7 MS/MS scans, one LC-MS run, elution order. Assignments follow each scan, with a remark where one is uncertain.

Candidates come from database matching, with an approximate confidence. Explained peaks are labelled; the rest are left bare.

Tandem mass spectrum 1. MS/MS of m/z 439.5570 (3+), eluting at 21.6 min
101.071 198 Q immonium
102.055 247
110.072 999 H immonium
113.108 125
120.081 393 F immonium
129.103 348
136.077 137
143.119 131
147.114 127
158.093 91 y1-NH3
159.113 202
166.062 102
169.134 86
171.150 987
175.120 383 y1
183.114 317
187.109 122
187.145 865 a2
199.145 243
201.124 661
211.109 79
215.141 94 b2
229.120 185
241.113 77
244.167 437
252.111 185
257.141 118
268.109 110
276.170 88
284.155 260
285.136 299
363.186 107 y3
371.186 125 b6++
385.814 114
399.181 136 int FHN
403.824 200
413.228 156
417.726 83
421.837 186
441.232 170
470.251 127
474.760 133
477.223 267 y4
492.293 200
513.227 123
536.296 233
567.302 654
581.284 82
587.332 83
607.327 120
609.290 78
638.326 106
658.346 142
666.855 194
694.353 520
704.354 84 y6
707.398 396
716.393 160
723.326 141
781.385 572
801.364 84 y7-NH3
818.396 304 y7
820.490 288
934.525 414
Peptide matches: {"TIFHNQVNMGR": "confident"}
Modified residues: none
Taxon: Saccharomyces cerevisiae
Residues whose order the peaks leave open: T1-I2, F3-H4, M9-G10

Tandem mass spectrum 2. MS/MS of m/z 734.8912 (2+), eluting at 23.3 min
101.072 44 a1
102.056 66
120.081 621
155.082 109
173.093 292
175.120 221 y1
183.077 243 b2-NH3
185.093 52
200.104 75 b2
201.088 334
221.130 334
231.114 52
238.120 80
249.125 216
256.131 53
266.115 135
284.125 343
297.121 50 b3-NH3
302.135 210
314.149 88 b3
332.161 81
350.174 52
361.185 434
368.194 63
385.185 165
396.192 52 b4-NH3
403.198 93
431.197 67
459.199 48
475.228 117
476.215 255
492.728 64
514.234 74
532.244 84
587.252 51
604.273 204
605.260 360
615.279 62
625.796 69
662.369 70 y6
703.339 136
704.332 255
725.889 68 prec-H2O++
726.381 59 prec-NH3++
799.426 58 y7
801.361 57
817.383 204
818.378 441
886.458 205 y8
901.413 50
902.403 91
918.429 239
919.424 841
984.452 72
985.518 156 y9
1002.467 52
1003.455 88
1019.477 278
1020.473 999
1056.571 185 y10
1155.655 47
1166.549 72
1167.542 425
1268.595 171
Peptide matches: {"QANVAVSHAMLATR": "probable"}
Modified residues: none
Taxon: Saccharomyces cerevisiae
Residues whose order the peaks leave open: Q1-A2, A9-T13

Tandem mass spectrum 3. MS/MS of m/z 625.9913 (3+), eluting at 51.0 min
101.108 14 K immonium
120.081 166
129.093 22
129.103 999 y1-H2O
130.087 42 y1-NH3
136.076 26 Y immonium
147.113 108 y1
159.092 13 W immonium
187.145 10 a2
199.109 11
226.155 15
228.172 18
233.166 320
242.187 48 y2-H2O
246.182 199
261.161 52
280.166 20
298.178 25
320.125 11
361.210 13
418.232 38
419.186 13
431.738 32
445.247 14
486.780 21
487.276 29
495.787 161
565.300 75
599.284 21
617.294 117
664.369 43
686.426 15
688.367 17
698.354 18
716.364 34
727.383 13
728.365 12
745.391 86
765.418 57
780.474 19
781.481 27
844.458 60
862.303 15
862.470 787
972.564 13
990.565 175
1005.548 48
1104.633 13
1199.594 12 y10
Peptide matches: {"LTYWISELDDKDHIK": "possible"}

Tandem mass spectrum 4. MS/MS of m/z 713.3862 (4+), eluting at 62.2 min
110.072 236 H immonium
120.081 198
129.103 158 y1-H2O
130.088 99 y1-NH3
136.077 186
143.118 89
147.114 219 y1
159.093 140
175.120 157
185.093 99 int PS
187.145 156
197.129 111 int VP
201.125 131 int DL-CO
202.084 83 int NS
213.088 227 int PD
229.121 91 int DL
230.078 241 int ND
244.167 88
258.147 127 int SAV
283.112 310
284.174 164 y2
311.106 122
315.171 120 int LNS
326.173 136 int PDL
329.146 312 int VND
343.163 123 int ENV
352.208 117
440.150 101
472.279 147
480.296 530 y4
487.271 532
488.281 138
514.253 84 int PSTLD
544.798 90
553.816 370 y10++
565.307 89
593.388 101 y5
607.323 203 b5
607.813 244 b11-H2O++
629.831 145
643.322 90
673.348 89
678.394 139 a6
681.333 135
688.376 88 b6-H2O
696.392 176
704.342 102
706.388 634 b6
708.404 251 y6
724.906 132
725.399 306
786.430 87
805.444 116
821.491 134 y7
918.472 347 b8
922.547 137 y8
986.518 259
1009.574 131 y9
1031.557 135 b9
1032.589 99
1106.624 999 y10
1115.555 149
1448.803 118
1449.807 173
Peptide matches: {"LLHENVPDLNSAVNDIPSTLDIPVHK": "confident"}
Modified residues: none
Taxon: Saccharomyces cerevisiae
Residues whose order the peaks leave open: L1-N5, P7-D8, N10-I16, P23-V24

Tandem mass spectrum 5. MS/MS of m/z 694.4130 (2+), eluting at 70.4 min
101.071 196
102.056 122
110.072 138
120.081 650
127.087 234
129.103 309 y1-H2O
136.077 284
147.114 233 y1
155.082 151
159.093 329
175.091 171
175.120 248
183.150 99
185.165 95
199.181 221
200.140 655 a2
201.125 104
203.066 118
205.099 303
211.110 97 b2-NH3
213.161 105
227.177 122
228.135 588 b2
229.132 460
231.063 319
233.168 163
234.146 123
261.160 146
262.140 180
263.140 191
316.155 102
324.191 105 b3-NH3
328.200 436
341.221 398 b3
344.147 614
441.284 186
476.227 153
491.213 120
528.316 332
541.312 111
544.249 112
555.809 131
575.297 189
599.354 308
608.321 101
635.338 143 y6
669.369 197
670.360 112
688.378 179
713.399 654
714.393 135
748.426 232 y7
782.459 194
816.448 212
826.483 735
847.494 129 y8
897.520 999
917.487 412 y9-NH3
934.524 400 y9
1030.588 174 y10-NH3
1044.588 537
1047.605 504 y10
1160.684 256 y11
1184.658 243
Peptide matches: {"NLILSVLNTTATK": "confident"}
Modified residues: none
Taxon: Saccharomyces cerevisiae
Residues whose order the peaks leave open: N1-L2, N8-T12

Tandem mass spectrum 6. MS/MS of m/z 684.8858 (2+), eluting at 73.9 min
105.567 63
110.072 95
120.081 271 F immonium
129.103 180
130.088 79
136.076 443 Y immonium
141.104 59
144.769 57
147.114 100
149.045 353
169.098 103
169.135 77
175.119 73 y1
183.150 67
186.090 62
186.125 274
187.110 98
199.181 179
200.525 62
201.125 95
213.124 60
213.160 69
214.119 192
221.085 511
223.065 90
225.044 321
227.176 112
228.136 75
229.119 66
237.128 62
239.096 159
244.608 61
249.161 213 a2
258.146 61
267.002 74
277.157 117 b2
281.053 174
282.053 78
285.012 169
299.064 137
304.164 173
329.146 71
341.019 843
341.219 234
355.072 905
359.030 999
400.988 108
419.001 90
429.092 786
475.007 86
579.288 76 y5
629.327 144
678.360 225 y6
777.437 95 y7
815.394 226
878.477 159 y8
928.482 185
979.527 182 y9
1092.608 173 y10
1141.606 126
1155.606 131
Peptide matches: {"YLLTTVVEFAGR": "probable"}
Modified residues: none
Taxon: Saccharomyces cerevisiae
Residues whose order the peaks leave open: Y1-L2, E8-G11

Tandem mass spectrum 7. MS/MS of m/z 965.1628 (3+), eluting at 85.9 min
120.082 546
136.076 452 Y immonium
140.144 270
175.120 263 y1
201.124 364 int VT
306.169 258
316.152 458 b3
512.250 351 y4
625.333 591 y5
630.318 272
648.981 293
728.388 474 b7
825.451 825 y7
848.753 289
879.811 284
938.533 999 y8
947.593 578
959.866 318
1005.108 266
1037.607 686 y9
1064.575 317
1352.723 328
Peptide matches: {"SEVLEAVTEEPEDISDIVISLISSYR": "probable"}
Modified residues: none
Taxon: Saccharomyces cerevisiae
Residues whose order the peaks leave open: S1-V3, L4-V7, T8-I17, S20-L21, S23-Y25

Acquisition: The biological source of the sample is Saccharomyces cerevisiae. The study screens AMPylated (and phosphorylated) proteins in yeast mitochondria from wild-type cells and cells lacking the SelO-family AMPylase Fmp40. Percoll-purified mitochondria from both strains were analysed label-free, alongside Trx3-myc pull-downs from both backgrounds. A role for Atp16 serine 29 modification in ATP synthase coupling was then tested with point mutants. Sample conditions: material: mitochondria; genotype: wild type; method: Orbitrap Exploris 480, DDA positive mode. Proteins were digested with trypsin. Fragmentation used: HCD.